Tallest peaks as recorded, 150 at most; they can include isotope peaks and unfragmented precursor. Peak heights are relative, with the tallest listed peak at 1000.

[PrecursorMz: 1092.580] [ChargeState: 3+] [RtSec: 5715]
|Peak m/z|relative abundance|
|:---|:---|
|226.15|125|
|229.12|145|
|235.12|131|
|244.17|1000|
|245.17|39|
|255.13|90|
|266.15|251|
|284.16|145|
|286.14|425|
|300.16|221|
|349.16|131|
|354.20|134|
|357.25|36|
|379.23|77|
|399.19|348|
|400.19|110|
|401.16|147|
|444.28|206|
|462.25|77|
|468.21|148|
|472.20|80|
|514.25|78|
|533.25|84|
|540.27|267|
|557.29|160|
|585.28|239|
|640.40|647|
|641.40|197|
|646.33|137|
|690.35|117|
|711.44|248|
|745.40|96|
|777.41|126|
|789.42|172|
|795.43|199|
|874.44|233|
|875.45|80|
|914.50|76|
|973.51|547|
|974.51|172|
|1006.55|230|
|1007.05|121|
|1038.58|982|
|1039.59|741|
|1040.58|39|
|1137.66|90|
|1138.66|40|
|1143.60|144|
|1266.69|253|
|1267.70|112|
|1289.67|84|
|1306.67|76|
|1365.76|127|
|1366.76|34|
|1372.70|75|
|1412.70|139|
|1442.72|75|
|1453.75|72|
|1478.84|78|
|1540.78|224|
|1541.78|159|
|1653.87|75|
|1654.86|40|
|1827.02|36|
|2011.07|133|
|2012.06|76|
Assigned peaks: 244.17 y2 | 357.25 y3 | 444.28 y4 | 640.40 y6 | 711.44 y7 | 1038.58 y10 | 1137.66 y11 | 1266.69 y12 | 1365.76 y13 | 1478.84 y14 | 1827.02 y17 | 2011.07 y19 | 1289.67 y24++ | 286.14 b3 | 472.20 b5 | 585.28 b6 | 226.15 y2-H2O | 557.29 a6 | 229.12 internal VE | 235.12 internal PH | 266.15 internal PVS-H2O | 284.16 internal PVS | 300.16 internal EGL | 349.16 internal PHN | 399.19 internal PTEA | 401.16 internal DVEG | 462.25 internal PHNL | 533.25 internal PSPHN | 690.35 internal PHNLVE | 245.17 y2 M+1 | 400.19 internal PTEA M+1 | 641.40 y6 M+1 | 1039.59 y10 M+1 | 1138.66 y11 M+1 | 1267.70 y12 M+1 | 1366.76 y13 M+1 | 2012.06 y19 M+1
Leading candidate: ADVEGLLSFYGLPSPHNLVEVPTEAPVSLPK [99%]
Modified residues: none | Chemical formula: C151H235N35O46 | Theoretical neutral mass: 3274.7125 Da | Explained intensity: 66% | Bonds covered: 16 of 30 | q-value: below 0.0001 | Observed mass: 3274.718 Da | Order not shown by the fragments: A1-V3, E4-G5, S8-L12, P13-S14, P15-N17, P22-E24, P26-V27, P30-K31

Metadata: The sample under study is from Arabidopsis thaliana. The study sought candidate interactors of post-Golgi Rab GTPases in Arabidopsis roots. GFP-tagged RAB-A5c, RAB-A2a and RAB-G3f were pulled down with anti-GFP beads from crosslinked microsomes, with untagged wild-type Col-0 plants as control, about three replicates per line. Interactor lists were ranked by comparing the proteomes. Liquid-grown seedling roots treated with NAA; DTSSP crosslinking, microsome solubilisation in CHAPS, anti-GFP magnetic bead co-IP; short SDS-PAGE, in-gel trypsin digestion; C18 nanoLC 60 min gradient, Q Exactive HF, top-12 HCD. Sample conditions: strain: Col-0; material: roots; treatment: naphthyl acetic acid; dose: 5 µM; time: 3 days after treatment (17 days growth); medium: 0.3x Murashige and Skoog, 1% sucrose, liquid; extract: anti-GFP co-immunoprecipitation of crosslinked microsomes. Proteins were proteolysed with trypsin.